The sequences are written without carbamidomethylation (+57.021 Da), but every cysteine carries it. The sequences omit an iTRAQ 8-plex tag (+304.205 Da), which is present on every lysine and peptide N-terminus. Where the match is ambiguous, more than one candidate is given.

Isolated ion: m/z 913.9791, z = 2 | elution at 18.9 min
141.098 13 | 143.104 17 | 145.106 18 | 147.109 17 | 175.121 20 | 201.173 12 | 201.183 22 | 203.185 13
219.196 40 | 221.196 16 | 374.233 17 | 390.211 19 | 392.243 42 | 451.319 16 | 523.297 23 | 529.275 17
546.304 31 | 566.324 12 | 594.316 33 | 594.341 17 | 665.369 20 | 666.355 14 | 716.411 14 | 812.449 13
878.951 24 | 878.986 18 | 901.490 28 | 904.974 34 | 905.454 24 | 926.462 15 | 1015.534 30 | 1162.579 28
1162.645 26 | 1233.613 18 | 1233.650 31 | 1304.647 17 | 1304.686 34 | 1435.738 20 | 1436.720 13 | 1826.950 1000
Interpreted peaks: 175.12 y1; 390.21 y4; 546.30 y6; 716.41 y8; 901.49 y10; 1015.53 y11; 1162.58 y12; 1233.65 y13; 1304.69 y14; 1435.74 y15; 392.24 b1; 523.30 b2; 594.32 b3; 665.37 b4; 926.46 b6; 529.28 y6-NH3; 812.45 y9-H2O; 566.32 a3; 904.97 precursor-H2O++; 905.45 precursor-NH3++
Top candidate: SMAAFNANAVGVGSAR
Confidence: secure, 99%
Competing matches: none found
Calculated mass: 1825.9412 Da; Error: +1.4 ppm; Neutral mass: 1825.944 Da; Stretches of unproven order: A7-N8, A9-V10, G11-V12, G13-A15

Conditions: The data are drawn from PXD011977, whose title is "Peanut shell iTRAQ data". Organism(s): Arachis hypogaea. Recorded for this sample: run type: fraction series; material: shell; extract: high-pH reversed-phase peptide fraction; itraq channels: mixed treatment conditions. Peptides were produced with trypsin as the protease. These spectra were measured on TripleTOF 5600.